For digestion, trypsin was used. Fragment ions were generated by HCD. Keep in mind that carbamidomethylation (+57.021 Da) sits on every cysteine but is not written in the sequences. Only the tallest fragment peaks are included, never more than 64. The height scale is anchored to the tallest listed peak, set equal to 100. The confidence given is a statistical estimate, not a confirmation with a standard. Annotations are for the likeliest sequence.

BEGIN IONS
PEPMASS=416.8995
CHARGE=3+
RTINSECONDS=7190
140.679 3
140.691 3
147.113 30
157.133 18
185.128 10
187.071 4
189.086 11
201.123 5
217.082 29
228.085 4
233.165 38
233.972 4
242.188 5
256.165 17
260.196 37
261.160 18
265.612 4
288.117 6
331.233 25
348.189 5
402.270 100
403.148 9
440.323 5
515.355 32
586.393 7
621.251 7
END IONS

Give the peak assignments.
  147.113 y1 +K
  260.196 y2 +L
  331.233 y3 +A
  402.270 y4 +A
  515.355 y5 +L
  586.393 y6 +A
  261.160 b2 +FI
  348.189 b3 +S
  242.188 y2-H2O
  233.165 a2
  157.133 AL-CO internal
  185.128 AL internal
  187.071 AD internal
  189.086 SE-CO internal
  201.123 IS internal
  217.082 SE internal
  256.165 ALA internal
  288.117 SEA internal
  403.148 SEAD internal

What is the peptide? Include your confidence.
FISEADALAALK
Match probability: 99%

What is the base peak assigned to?
Assignment for m/z 402.270: y4, i.e. the last 4 residues (AALK), charge 1+.

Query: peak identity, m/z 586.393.
Peak m/z 586.393 -> y6: the last 6 residues (ALAALK), charge 1+.

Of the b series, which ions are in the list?
b2 and b3.